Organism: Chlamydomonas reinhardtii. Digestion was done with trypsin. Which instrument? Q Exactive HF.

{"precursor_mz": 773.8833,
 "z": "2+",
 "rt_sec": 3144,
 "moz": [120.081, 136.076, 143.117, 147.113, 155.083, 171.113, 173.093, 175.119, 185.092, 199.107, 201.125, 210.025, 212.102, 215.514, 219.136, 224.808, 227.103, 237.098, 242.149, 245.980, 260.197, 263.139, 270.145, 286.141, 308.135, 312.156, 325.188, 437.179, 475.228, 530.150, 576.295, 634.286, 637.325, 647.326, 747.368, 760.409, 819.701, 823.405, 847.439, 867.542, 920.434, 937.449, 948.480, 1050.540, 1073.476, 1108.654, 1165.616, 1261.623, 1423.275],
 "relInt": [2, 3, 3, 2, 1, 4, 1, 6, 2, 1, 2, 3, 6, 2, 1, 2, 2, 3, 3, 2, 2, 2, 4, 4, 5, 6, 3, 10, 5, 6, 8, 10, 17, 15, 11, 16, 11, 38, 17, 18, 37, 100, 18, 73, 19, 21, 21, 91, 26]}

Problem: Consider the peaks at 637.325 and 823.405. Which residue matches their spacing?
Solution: For a gap of 186.080, the match is tryptophan (W), with residue mass 186.079.

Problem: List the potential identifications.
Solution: AVDPNINWYEVAR
Match confidence: 0.99

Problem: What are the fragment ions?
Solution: 136.08 is Imm-Y, 143.12 is a2+, 171.11 is b2+, 175.12 is y1+, 212.10 is int. PN, 286.14 is b3+, 312.16 is int. VDP, 325.19 is int. PNI, 637.33 is y5+, 823.41 is y6+, 920.43 is y7-NH3+, 937.45 is y7+, 1050.54 is y8+, 1261.62 is y10+

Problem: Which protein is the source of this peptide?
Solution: AAA+ ATPase domain-containing protein (CHLRE_07g352350v5, A0A2K3DLF7), residues 658 to 670.

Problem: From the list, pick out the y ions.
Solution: y1, y5, y6, y7, y8 and y10.